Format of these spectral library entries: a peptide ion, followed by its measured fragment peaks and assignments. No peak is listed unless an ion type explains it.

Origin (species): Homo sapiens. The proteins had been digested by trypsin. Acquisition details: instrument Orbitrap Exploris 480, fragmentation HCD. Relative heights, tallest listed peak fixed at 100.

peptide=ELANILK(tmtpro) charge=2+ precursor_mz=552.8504
moz:158.092; abundance:5.6; ann:AN-28 internal
moz:186.087; abundance:33.8; ann:AN internal
moz:200.139; abundance:13.7; ann:NI-28 internal
moz:215.138; abundance:49.7; ann:a2
moz:225.123; abundance:8.0; ann:b2-18
moz:228.134; abundance:6.6; ann:NI internal
moz:243.133; abundance:23.0; ann:b2
moz:296.159; abundance:9.0; ann:b3-18
moz:299.171; abundance:11.9; ann:LAN internal
moz:305.214; abundance:23.0; ann:intact tag
moz:314.170; abundance:7.3; ann:b3
moz:410.203; abundance:4.9; ann:b4-18
moz:411.187; abundance:5.0; ann:b4-17
moz:428.213; abundance:6.5; ann:b4
moz:451.319; abundance:84.0; ann:y1
moz:523.287; abundance:5.1; ann:b5-18
moz:541.296; abundance:2.7; ann:b5
moz:564.403; abundance:100.0; ann:y2
moz:677.486; abundance:15.8; ann:y3
moz:791.529; abundance:11.2; ann:y4
moz:845.540; abundance:2.8; ann:y5-17
moz:862.567; abundance:4.4; ann:y5
Conf.: 98%